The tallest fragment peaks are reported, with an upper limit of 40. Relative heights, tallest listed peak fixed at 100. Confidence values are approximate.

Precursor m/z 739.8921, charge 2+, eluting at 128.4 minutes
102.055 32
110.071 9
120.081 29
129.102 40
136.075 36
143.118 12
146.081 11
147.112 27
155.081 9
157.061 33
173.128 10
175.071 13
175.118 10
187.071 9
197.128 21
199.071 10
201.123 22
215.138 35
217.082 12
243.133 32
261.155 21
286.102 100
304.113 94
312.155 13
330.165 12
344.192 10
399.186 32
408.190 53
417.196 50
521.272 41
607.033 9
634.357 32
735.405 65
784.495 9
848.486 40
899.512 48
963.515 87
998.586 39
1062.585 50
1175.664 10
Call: SSELVDITLIM[+15.9949]NK
Probability correct: 99%
Modified residues: oxidation on M11 | Formula: C63H111N15O23S | Matched intensity: 87% | Bonds covered: 11 of 12 | Source protein: Uncharacterized protein (NAMH_1266, B9L5M1) | Neutral mass: 1477.770 Da
What each peak is: 102.055 (imm. E), 129.102 (y1-18), 147.112 (y1), 157.061 (b2-18), 175.071 (b2), 197.128 (internal IT-18), 199.071 (internal SE-18), 215.138 (internal IT), 217.082 (internal SE), 243.133 (internal EL), 261.155 (y2), 286.102 (b3-18), 304.113 (b3), 312.155 (internal SEL-18), 330.165 (internal SEL), 344.192 (y3-64), 399.186 (b4-18), 408.190 (y3), 417.196 (b4), 521.272 (y4), 634.357 (y5), 735.405 (y6), 784.495 (y7-64), 848.486 (y7), 899.512 (y8-64), 963.515 (y8), 998.586 (y9-64), 1062.585 (y9), 1175.664 (y10)

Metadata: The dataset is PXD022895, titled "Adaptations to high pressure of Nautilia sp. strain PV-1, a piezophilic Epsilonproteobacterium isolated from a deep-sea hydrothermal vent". The material is from Nautilia sp. PV-1. Conditions of this sample: strain: PV-1; material: cells; genome: NZ_CP026530. enzyme=trypsin. MS/MS acquired on Q Exactive HF.